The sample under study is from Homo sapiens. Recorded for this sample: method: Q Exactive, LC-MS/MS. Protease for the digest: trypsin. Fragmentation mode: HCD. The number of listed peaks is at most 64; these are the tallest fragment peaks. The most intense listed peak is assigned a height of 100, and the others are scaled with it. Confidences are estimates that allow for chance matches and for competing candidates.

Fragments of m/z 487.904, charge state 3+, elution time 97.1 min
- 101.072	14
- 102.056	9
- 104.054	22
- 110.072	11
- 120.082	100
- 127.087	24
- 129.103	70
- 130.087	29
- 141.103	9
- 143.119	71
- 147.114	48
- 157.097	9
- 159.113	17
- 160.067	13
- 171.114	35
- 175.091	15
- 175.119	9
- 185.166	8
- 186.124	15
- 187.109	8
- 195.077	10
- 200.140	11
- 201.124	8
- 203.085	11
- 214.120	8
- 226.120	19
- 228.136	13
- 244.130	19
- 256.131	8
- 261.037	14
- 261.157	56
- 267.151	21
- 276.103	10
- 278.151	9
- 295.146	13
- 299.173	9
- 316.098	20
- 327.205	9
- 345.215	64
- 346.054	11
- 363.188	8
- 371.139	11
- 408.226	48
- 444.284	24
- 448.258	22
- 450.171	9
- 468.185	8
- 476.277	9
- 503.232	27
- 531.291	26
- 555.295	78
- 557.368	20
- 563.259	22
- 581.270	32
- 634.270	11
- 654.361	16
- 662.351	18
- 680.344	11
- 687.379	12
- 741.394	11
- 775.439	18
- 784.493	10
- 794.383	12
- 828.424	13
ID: AVQM(ox)GMSSVFFNK
Confidence: fair, 80%
Other possibilities: AVQMGM(ox)SSVFFNK - speculative, 15%
Taxon: Homo sapiens
Annotation (top candidate):
120.082 F immonium
555.295 y4
143.119 a2
129.103 y1-H2O
261.157 y2
147.114 y1
408.226 y3
171.114 b2
130.087 y1-NH3
503.232 b5
104.054 M immonium
267.151 int FF-CO
244.130 y2-NH3
159.113 int SV-CO
654.361 y5
101.072 Q immonium
228.136 int VQ
295.146 int FF
828.424 y7
634.270 b6
741.394 y6
200.140 int VQ-CO
276.103 int QM(ox)
278.151 y4(2+)
299.173 b3
187.109 int SV
Probable second peptide in the scan: EHGGSIVNIIVPTK (3+), giving y3 345.215, y4 444.284, b5 468.185, y5 557.368, b6 581.270, b7 680.344, y7 784.493, b8 794.383